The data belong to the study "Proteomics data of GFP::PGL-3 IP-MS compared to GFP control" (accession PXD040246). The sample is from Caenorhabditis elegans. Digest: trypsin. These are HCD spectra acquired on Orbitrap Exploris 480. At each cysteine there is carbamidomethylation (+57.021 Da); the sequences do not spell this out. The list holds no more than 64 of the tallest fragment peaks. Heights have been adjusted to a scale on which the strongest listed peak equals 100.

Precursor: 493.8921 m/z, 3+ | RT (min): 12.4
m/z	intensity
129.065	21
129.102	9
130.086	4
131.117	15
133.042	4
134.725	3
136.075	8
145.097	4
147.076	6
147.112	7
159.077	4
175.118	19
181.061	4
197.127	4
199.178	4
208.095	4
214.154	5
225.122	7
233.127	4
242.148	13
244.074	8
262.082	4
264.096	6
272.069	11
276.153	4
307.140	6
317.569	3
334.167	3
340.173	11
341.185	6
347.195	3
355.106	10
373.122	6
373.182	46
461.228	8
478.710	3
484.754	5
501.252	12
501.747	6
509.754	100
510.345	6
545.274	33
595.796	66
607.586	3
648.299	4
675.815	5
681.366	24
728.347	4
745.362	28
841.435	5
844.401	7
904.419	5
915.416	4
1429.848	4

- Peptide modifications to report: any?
  None to report.

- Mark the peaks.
  immonium C(cam) = 133.042; immonium Y = 136.075; y1 = 175.118; a2 = 262.082; b2-H2O = 272.069; b3-H2O = 373.122; y7++ = 461.228; y8++ = 509.754; y9++ = 545.274; y10++ = 595.796; y11++ = 675.815; y7-NH3 = 904.419

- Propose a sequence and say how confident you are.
  ECTAPYTRPNDR
Confidence in the match: secure
Lower-ranked matches: none

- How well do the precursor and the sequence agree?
  Compared with the calculated m/z (493.8930), the error amounts to -1.9 ppm.

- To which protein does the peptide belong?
  UBA domain-containing protein (CELE_F49C12.9, P90879), residues 97 to 108.